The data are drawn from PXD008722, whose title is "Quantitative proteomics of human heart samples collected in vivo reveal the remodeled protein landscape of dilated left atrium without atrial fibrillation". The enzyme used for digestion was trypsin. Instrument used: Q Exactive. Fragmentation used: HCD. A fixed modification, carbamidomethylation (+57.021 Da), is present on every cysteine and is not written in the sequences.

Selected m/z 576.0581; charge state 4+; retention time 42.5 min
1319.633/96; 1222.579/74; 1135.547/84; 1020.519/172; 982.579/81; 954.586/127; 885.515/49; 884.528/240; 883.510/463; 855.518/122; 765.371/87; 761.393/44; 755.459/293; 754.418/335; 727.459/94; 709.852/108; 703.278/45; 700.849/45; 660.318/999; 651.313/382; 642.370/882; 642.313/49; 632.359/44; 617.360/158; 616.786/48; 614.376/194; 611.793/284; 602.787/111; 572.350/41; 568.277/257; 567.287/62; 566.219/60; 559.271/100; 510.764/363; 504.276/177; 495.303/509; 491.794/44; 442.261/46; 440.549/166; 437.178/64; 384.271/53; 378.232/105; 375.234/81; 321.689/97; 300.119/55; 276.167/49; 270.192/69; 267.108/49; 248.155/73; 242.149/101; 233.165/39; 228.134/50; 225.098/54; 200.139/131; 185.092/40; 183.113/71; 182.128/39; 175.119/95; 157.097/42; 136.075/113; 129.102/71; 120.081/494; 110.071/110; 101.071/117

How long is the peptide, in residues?
The peptide has 19 residues.

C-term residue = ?
R = arginine.

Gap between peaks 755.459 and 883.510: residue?
A difference of 128.051 is observed; it matches glutamine (Q), residue mass 128.059.

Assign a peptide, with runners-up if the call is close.
RLPQFLQVPSN(+0.98)HEHIEVTR
How sure: firm, 99%

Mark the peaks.
immonium Q 101.071; immonium H 110.071; immonium F 120.081; internal PS-CO 157.097; y1 175.119; internal PS 185.092; internal QV-CO 200.139; internal QV 228.134; internal LQ 242.149; b4++ 248.155; internal HE 267.108; b2 270.192; y2 276.167; internal PSN(+0.98) 300.119; b5++ 321.689; y3 375.234; b6++ 378.232; internal PSN(+0.98)H 437.178; y11+++ 440.549; b7++ 442.261; b8++ 491.794; b4 495.303; y4 504.276; y8++ 510.764; y9-H2O++ 559.271; internal PSN(+0.98)HE 566.219; y9++ 568.277; y10-H2O++ 602.787; y10++ 611.793; a5 614.376; y5 617.360; b5 642.370; y11-H2O++ 651.313; y11++ 660.318; y12-H2O++ 700.849; internal PSN(+0.98)HEH 703.278; y12++ 709.852; a6 727.459; y6 754.418; b6 755.459; y13-NH3++ 765.371; a7 855.518; b7 883.510; a8 954.586; b8 982.579; y8 1020.519; y9 1135.547; y10 1222.579; y11 1319.633

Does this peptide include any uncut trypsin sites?
After R1; 1 in total.